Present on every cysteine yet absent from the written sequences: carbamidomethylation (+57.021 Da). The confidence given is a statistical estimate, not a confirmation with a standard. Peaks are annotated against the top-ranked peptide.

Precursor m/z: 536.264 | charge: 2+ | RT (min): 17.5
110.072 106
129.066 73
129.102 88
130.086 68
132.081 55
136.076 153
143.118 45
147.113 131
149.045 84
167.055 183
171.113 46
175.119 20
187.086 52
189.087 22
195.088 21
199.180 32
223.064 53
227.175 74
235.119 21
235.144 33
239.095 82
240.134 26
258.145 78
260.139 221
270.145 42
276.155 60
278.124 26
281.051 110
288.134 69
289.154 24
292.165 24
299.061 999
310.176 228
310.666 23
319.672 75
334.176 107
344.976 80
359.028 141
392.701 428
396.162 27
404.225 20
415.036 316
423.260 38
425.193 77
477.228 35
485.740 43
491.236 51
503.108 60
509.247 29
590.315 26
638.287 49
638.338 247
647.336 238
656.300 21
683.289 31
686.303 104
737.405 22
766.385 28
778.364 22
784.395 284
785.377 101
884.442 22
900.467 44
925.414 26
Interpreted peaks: 147.113 y1 +K, 276.155 y2 +E, 590.315 y5 +NSI, 647.336 y6 +G, 784.395 y7 +H, 392.701 y7^2, 485.740 y8^2 +W, 288.134 b2 +TW, 425.193 b3 +H, 683.289 b6 +GNS, 925.414 b8 +IE, 129.102 y1-H2O, 130.086 y1-NH3, 258.145 y2-H2O, 766.385 y7-H2O, 477.228 y8-NH3^2, 778.364 b7-H2O, 260.139 a2, 396.162 internal-HGNS, 110.072 imm H
Proposed sequence: TWHGNSIEK
Confidence: confident
Alternative assignments: none
Modifications: none
Formula: C47H70N14O15
Calculated monoisotopic mass: 1070.5145 Da
Intensity explained: 34%
Cleavages seen: 7 of 8
Observed mass: 1070.513 Da

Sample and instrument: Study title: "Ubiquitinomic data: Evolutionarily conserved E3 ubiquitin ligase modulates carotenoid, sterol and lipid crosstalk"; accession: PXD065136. The sample under study is from Phaffia rhodozyma. Sample details: strain: CBS 6938; genotype: wild type; material: cells; time: 12 h culture; extract: K-ε-GG ubiquitin remnant peptide enrichment. Digestion of the proteins employed trypsin. Instrument used: Q Exactive HF-X. Fragmentation used: HCD.